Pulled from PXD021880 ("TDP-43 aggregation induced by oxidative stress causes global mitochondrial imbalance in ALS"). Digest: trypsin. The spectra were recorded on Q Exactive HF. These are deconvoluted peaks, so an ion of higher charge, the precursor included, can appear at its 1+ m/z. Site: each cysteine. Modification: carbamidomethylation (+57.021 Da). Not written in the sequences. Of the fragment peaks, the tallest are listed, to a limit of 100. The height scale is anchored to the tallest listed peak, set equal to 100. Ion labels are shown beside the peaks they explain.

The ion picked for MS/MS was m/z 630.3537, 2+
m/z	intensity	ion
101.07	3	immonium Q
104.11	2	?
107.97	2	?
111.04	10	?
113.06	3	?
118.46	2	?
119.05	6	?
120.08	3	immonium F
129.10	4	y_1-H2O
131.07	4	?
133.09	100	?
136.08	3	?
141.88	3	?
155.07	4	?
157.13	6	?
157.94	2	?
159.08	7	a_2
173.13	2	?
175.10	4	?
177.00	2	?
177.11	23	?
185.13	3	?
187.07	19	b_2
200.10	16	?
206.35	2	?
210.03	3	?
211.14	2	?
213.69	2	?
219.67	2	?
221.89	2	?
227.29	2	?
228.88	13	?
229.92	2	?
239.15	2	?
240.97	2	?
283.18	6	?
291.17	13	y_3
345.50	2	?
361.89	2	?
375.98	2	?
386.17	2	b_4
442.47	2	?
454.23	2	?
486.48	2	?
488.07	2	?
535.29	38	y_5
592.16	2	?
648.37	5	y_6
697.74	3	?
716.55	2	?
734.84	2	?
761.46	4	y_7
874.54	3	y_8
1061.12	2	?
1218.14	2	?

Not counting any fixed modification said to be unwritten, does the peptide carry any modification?
No, there is none to report.

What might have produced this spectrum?
1. GEAQLLIPFSGK	99%

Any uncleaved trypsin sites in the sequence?
Missed sites: 0.

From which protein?
DNA-dependent metalloprotease SPRTN (Sprtn, G3X912), residues 246 to 257.

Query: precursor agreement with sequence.
Theoretical m/z 630.3533; mass error +0.6 ppm.

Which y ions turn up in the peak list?
y3, y5, y6, y7 and y8.